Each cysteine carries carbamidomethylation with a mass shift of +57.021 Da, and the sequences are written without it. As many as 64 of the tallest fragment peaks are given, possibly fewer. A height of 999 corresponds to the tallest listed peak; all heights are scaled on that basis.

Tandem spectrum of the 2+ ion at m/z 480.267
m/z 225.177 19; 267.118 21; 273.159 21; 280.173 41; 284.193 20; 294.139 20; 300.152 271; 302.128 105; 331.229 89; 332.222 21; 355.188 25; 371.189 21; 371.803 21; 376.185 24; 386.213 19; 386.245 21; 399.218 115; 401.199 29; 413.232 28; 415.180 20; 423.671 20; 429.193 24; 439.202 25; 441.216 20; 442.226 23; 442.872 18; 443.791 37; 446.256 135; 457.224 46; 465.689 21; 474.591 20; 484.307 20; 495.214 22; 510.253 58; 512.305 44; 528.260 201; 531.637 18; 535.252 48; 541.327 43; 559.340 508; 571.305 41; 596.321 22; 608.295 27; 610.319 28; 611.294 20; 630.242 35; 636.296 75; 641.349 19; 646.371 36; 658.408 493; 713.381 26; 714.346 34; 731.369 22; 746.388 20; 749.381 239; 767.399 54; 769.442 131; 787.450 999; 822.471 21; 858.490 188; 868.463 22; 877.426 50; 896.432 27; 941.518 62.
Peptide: TAEVLDAIK [99%]
Elemental formula: C42H74N10O15; Theoretical neutral mass: 958.5335 Da; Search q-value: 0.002
Peaks accounted for:
m/z 225.177 19 (unknown); 267.118 21 (unknown); 273.159 21 (unknown); 280.173 41 (y5^2+); 284.193 20 (unknown); 294.139 20 (unknown); 300.152 271 (internal AEV); 302.128 105 (b3); 331.229 89 (y3); 332.222 21 (unknown); 355.188 25 (unknown); 371.189 21 (unknown); 371.803 21 (unknown); 376.185 24 (unknown); 386.213 19 (unknown); 386.245 21 (unknown); 399.218 115 (internal VLDA); 401.199 29 (b4); 413.232 28 (internal AEVL); 415.180 20 (unknown); 423.671 20 (unknown); 429.193 24 (unknown); 439.202 25 (unknown); 441.216 20 (unknown); 442.226 23 (unknown); 442.872 18 (unknown); 443.791 37 (unknown); 446.256 135 (y4); 457.224 46 (internal EVLD); 465.689 21 (unknown); 474.591 20 (unknown); 484.307 20 (unknown); 495.214 22 (unknown); 510.253 58 (unknown); 512.305 44 (unknown); 528.260 201 (unknown); 531.637 18 (unknown); 535.252 48 (unknown); 541.327 43 (y5-H2O); 559.340 508 (y5); 571.305 41 (unknown); 596.321 22 (unknown); 608.295 27 (unknown); 610.319 28 (unknown); 611.294 20 (b6-H2O); 630.242 35 (unknown); 636.296 75 (unknown); 641.349 19 (unknown); 646.371 36 (unknown); 658.408 493 (y6); 713.381 26 (unknown); 714.346 34 (unknown); 731.369 22 (unknown); 746.388 20 (unknown); 749.381 239 (unknown); 767.399 54 (unknown); 769.442 131 (y7-H2O); 787.450 999 (y7); 822.471 21 (unknown); 858.490 188 (y8); 868.463 22 (unknown); 877.426 50 (unknown); 896.432 27 (unknown); 941.518 62 (unknown).

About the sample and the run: Enzyme used for proteolysis: trypsin.